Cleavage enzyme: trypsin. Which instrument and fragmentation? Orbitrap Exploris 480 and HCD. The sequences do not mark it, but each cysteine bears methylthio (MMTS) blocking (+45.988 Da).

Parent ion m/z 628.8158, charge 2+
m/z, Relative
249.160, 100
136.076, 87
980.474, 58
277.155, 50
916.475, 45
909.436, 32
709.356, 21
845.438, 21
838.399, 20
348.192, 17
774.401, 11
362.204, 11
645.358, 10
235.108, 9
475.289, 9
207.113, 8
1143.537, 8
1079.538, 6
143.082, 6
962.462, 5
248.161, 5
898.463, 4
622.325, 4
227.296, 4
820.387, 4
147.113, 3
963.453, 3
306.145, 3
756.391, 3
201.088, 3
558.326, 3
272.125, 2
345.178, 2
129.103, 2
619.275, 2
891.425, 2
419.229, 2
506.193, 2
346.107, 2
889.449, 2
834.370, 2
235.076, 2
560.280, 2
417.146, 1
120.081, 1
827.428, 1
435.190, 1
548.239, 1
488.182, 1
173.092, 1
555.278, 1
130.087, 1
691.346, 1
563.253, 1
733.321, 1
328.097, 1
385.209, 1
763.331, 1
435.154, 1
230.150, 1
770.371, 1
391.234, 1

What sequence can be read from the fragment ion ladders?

The precursor at m/z 628.8158, charge 2+, has a neutral mass of 1255.617 Da.

Series: y; read from: C-terminus; start: water plus a proton (19.018):
y1 147.113: +128.095 = K
y2 248.161: +101.048 = T
y3 362.204: +114.043 = N
y4 475.289: +113.085 = L/I
y5 622.325: +147.036 = M(+15.99)
y6 709.356: +87.031 = S
y7 838.399: +129.043 = E
y8 909.436: +71.037 = A
y9 980.474: +71.038 = A
y10 1143.537: +163.063 = Y
MH+ exceeds the last y ion by 113.09, corresponding to L/I

b series from the N-terminal end, starting value H+ (1.007):
b2 277.155: +276.148 = a gap that fits L/I + Y (order open)
b3 348.192: +71.037 = A
b4 419.229: +71.037 = A

With a calculated mass of 1255.612 Da, LYAAESM[Oxidation]LNTK is the matched peptide. Caveat: nothing in these steps tells L from I.

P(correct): 0.99
Peak identities: 147.113 y1 | 248.161 y2 | 362.204 y3 | 475.289 y4 | 622.325 y5 | 709.356 y6 | 838.399 y7 | 909.436 y8 | 980.474 y9 | 1143.537 y10 | 277.155 b2 | 348.192 b3 | 419.229 b4 | 129.103 y1-H2O | 130.087 y1-NH3 | 230.150 y2-H2O | 345.178 y3-NH3 | 558.326 y5-CH4SO | 645.358 y6-CH4SO | 691.346 y6-H2O | 774.401 y7-CH4SO | 820.387 y7-H2O | 845.438 y8-CH4SO | 891.425 y8-H2O | 916.475 y9-CH4SO | 962.462 y9-H2O | 963.453 y9-NH3 | 1079.538 y10-CH4SO | 249.160 a2 | 391.234 a4 | 143.082 int(AA) | 173.092 int(AE-CO) | 201.088 int(AE) | 207.113 int(YA-CO) | 235.076 int(SM[Oxidation]) | 235.108 int(YA) | 272.125 int(AAE) | 306.145 int(YAA) | 435.154 int(AESM[Oxidation]) | 435.190 int(YAAE) | 136.076 imm. Y